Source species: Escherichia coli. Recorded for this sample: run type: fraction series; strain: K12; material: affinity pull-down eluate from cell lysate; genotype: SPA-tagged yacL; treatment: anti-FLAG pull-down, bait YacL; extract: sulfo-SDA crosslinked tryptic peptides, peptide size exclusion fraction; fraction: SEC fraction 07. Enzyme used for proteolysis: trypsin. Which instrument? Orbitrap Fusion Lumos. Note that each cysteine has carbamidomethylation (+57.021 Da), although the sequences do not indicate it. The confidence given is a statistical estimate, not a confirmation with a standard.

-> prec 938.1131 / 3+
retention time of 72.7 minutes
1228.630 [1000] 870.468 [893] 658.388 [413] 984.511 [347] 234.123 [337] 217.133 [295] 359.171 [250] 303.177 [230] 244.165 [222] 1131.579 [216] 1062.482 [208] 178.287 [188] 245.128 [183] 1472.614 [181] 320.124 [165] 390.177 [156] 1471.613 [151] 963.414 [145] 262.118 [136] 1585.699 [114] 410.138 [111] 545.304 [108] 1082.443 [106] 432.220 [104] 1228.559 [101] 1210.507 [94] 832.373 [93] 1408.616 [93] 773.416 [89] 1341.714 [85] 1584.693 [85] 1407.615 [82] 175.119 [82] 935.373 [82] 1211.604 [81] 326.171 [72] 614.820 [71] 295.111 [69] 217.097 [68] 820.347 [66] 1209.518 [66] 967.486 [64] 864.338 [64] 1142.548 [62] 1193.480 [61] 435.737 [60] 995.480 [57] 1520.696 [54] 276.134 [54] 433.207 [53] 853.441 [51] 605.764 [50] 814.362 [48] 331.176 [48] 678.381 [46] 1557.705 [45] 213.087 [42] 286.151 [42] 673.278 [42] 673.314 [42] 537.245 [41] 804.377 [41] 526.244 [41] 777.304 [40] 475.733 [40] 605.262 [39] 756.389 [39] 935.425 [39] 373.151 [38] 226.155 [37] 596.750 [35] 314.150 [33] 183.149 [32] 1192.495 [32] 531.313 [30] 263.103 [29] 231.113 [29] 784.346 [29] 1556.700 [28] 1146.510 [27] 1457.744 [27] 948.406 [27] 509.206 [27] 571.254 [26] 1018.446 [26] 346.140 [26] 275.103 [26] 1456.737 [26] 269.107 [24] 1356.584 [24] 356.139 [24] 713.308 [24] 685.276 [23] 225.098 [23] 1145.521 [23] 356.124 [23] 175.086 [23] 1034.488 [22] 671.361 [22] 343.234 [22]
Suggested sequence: NFQFASHMVM[+15.9949]FDLPFNPDLLEQR
How sure: 99%
Error: +0.9 ppm; Bonds covered: 19 of 22; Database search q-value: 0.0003; Neutral mass: 2811.317 Da
Assignments: y1 +R 175.119 | y2 +Q 303.177 | y3 +E 432.220 | y4 +L 545.304 | y5 +L 658.388 | y6 +D 773.416 | y7 +P 870.468 | y7^2+ 435.737 | y8 +N 984.511 | y9 +F 1131.579 | y10 +P 1228.630 | y10^2+ 614.820 | y11 +L 1341.714 | y11^2+ 671.361 | y12 +D 1456.737 | b2 +NF 262.118 | b3 +Q 390.177 | b4 +F 537.245 | b7 +ASH 832.373 | b8 +M 963.414 | b9 +V 1062.482 | b10 +M[+15.9949] 1209.518 | b10^2+ 605.262 | b11 +F 1356.584 | b12 +D 1471.613 | b13 +L 1584.693 | y2-NH3 286.151 | y6-NH3 756.389 | y7-NH3 853.441 | y8-NH3 967.486 | y10-NH3 1211.604 | b3-NH3 373.151 | b7-H2O 814.362 | b10-CH4SO 1145.521 | b10-NH3 1192.495 | b10-NH3^2+ 596.750 | b12-CH4SO 1407.615 | b13-CH4SO 1520.696 | b13-NH3^2+ 784.346 | a2 234.123 | a7 804.377 | a8 935.425 | a9 1034.488 | a13 1556.700 | internal PD 213.087 | internal PF-CO 217.133 | internal SH 225.098 | internal PF 245.128 | internal FD 263.103 | internal HM 269.107 | internal FQ 276.134 | internal M[+15.9949]F 295.111 | internal DLP 326.171 | internal SHM 356.139 | internal PFN 359.171 | internal M[+15.9949]FD 410.138 | internal VM[+15.9949]FD 509.206 | internal PFNPD 571.254 | b10^2+ isotope 605.764 | b12-CH4SO isotope 1408.616 | y12 isotope 1457.744 | b12 isotope 1472.614 | a13 isotope 1557.705 | b13 isotope 1585.699